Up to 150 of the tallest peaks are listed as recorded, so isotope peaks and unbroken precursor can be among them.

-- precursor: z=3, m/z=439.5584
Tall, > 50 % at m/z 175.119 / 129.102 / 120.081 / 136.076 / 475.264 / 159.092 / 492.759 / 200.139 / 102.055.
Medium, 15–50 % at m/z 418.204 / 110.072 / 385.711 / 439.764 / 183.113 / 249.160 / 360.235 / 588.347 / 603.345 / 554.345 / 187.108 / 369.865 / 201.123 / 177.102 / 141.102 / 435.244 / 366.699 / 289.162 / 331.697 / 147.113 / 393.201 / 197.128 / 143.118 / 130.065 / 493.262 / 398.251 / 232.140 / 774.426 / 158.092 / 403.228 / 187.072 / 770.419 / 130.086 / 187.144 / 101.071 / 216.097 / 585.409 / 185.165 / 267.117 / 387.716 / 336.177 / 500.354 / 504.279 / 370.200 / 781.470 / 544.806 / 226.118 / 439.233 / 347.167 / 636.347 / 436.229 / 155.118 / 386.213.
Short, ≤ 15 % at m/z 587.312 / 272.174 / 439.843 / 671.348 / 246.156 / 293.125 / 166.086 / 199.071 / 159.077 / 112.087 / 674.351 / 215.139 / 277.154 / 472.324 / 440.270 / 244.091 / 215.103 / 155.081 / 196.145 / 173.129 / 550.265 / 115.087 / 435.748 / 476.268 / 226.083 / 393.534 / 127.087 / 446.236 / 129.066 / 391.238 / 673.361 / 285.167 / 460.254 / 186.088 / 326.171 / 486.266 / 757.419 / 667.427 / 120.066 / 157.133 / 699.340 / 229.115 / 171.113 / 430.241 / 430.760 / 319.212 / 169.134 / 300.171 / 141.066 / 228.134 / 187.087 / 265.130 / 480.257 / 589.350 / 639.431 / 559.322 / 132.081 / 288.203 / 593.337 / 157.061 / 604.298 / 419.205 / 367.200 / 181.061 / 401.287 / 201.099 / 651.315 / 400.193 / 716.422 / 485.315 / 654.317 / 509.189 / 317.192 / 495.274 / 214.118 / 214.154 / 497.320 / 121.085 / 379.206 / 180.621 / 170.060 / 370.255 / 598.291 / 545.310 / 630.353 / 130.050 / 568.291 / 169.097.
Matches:
1) NEGEIWLDGRK [highly likely, 90%]
Modified residues: none | Chemical formula: C57H89N17O19 | Monoisotopic mass: 1315.6521 Da | Precursor error: +1.0 ppm | Intensity explained: 19% | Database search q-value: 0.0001 | Protein match: Xylose import ATP-binding protein XylG (xylG, Q2RGX2) | Organism: Moorella thermoacetica | Precursor neutral mass: 1315.653 Da
Identified fragments: 102.055 [immonium E] | 112.087 [immonium R-NH3] | 129.102 [y(1)-H2O] | 130.086 [y(1)-NH3] | 147.113 [y(1)] | 159.092 [immonium W] | 180.621 [y(3)^2+] | 216.097 [a(2)] | 226.083 [b(2)-H2O] | 244.091 [b(2)] | 360.235 [y(3)] | 379.206 [y(6)-NH3^2+] | 387.716 [y(6)^2+] | 475.264 [y(4)] | 476.268 [y(4) isotope] | 588.347 [y(5)] | 589.350 [y(5) isotope] | 774.426 [y(6)]

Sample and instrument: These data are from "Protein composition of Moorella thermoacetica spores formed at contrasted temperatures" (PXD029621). Species of origin: Moorella thermoacetica ATCC 39073. The study asks how sporulation temperature affects the structure and protein composition of Moorella thermoacetica spores. Spores were produced at the optimal (55 °C) or low-limit (45 °C) temperature, and total spore protein extracts were compared by label-free shotgun proteomics on three biological replicates per temperature. The protease here was trypsin. Instrument and fragmentation method: Exactive Plus, HCD.